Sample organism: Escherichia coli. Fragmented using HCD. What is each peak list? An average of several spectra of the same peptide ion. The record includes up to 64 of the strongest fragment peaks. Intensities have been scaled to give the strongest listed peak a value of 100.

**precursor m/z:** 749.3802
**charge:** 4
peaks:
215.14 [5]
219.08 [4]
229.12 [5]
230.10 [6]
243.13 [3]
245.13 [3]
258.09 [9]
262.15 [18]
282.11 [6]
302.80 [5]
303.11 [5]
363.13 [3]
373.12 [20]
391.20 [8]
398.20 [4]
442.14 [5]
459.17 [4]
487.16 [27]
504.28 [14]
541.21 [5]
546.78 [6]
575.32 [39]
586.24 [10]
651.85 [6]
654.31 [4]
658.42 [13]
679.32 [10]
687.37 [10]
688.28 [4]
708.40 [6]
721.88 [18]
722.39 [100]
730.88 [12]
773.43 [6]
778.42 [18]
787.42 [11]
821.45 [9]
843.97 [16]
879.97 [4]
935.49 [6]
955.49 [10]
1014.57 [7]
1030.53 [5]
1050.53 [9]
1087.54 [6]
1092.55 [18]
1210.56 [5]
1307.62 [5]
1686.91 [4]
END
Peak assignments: 262.15 -> y_2, 391.20 -> y_3, 504.28 -> y_4, 575.32 -> y_5, 722.39 -> y_6, 821.45 -> y_7, 955.49 -> b_9, 1092.55 -> b_10, 546.78 -> b_10 2+, 651.85 -> b_12 2+, 687.37 -> b_13 2+, 730.88 -> b_14 2+, 787.42 -> b_15 2+, 843.97 -> b_16 2+, 1087.54 -> b_20 2+, 245.13 -> y_2-NH3, 721.88 -> b_14-H2O 2+, 778.42 -> b_15-H2O 2+, 215.14 -> internal-IE-CO, 229.12 -> internal-VE, 230.10 -> internal-PC(cam)-CO, 243.13 -> internal-IE, 258.09 -> internal-PC(cam), 373.12 -> internal-PC(cam)D
Candidate: VGVEAVREDHPLASLLPC(cam)DN(deam)VFAIESR
Reliability: confident
Modified residues: carbamidomethylation on C18 and deamidation on N20
Explained intensity: 69%
Backbone bonds with an ion: 13 of 26
Order not shown by the fragments: V1-D9, P11-L12, P17-N20, S26-R27